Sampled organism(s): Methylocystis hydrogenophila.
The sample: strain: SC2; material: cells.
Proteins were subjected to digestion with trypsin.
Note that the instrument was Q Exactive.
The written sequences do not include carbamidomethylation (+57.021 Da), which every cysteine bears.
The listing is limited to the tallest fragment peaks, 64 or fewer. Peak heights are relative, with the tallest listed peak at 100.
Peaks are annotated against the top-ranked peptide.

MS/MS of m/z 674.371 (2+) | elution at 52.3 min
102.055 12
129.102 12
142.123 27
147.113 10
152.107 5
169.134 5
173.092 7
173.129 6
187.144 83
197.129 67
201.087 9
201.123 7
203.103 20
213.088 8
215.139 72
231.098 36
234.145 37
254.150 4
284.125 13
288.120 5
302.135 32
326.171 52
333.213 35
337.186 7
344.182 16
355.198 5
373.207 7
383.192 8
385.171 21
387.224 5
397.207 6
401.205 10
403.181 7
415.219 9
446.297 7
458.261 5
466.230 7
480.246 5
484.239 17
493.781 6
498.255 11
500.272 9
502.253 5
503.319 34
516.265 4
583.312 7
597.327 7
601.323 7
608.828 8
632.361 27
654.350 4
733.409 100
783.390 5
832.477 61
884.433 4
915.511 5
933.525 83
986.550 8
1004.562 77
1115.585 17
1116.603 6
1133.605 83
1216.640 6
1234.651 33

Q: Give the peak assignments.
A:
y1	147.113
y2	234.145
y3	333.213
y4	446.297
y5	503.319
y6	632.361
y7	733.409
y8	832.477
y9	933.525
y10	1004.562
y11	1133.605
y12	1234.651
b2	215.139
b3	344.182
b4	415.219
b5	516.265
y1-H2O	129.102
y9-H2O	915.511
y9-H2O++	458.261
y10-H2O	986.550
y10-H2O++	493.781
y11-H2O	1115.585
y12-H2O	1216.640
y12-H2O++	608.828
b2-H2O	197.129
b3-H2O	326.171
b4-H2O	397.207
b5-H2O	498.255
b6-H2O	597.327
b9-H2O	884.433
a2	187.144
a4	387.224
int(AT)	173.092
int(TV-CO)	173.129
int(EA)	201.087
int(TV)	201.123
int(TE-CO)	203.103
int(TE-H2O)	213.088
int(TE)	231.098
int(TEA-H2O)	284.125
int(TEG)	288.120
int(TEA)	302.135
int(ATVT)	373.207
int(EATV)	401.205
int(TEAT)	403.181
imm E	102.055

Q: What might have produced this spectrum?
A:
1. ITEATVTEGIVSK (99%)

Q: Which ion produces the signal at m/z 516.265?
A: At m/z 516.265: b5, corresponding to the first 5 residues (ITEAT), charge 1+.